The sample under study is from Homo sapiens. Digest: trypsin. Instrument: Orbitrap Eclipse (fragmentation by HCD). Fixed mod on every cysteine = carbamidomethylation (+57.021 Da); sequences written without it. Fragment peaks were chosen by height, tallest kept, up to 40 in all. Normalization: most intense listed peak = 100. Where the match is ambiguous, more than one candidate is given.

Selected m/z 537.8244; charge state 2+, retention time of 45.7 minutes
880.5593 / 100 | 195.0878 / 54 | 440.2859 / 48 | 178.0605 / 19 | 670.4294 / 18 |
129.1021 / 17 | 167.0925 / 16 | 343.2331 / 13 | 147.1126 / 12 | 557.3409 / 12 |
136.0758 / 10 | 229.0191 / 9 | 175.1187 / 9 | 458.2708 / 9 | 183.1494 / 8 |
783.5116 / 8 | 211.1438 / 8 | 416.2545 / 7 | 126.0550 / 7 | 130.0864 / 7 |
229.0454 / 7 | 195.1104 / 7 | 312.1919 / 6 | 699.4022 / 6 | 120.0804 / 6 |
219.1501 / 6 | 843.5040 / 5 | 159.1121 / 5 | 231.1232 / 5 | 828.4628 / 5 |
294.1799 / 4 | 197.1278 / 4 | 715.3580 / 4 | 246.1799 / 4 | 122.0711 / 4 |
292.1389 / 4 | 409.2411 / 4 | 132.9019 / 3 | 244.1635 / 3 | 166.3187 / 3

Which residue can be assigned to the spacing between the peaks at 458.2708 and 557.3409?
Delta = 99.0701; match: valine (V) (residue mass 99.0684).

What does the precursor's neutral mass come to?
Subtract 1.00728 from the m/z and multiply the result by 2: 1073.634 Da.

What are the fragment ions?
[(175.1187, "y(1)+"), (458.2708, "y(4)+"), (557.3409, "y(5)+"), (670.4294, "y(6)+"), (783.5116, "y(7)+"), (880.5593, "y(8)+"), (195.0878, "b(2)+"), (292.1389, "b(3)+"), (167.0925, "a(2)+"), (183.1494, "int PL-CO"), (197.1278, "int VP"), (211.1438, "int PL")]

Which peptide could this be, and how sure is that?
{"GHPLLVSVPR": 0.99}

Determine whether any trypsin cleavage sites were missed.
None were missed.